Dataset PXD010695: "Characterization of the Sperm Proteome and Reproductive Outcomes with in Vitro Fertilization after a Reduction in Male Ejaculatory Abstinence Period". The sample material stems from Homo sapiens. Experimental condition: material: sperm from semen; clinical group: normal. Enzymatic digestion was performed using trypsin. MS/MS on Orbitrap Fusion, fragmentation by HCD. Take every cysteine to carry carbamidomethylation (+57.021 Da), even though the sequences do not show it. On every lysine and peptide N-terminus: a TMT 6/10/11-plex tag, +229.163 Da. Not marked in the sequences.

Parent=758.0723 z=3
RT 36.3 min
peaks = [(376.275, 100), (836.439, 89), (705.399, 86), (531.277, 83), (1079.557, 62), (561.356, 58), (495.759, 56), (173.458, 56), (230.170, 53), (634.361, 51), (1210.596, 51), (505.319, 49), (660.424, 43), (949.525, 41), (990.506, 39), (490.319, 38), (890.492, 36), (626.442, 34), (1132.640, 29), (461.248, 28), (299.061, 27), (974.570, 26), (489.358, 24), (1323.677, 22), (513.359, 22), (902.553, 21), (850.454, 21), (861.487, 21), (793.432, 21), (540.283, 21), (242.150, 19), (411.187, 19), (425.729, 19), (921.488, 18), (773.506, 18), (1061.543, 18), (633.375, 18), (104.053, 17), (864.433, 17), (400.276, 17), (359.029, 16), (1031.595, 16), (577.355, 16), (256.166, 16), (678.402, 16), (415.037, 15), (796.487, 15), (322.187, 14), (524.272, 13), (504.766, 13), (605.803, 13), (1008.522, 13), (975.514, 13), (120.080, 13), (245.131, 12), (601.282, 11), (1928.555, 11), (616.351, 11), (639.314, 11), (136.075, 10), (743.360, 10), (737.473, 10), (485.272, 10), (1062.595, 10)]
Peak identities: 104.053: M immonium, 120.080: F immonium, 230.170: whole tag, 245.131: internal-ML, 376.275: y1, 505.319: y2, 577.355: b3, 616.351: y3-H2O, 634.361: y3, 678.402: b4, 705.399: y4, 793.432: b5, 836.439: y5, 850.454: b6, 921.488: b7, 949.525: y6, 990.506: b8-H2O, 1008.522: b8, 1061.543: b9-H2O, 1079.557: b9, 1210.596: b10, 1323.677: b11
Shortlist:
1. SFLTDGASAMLIMAEEK 0.99
Modifications: only the fixed ones | Backbone bonds with an ion: 14 of 16 | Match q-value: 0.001 | Protein: Trifunctional enzyme subunit beta, mitochondrial (HADHB, P55084) | Precursor neutral mass: 2271.195 Da | Cleavage: one end was not made by the enzyme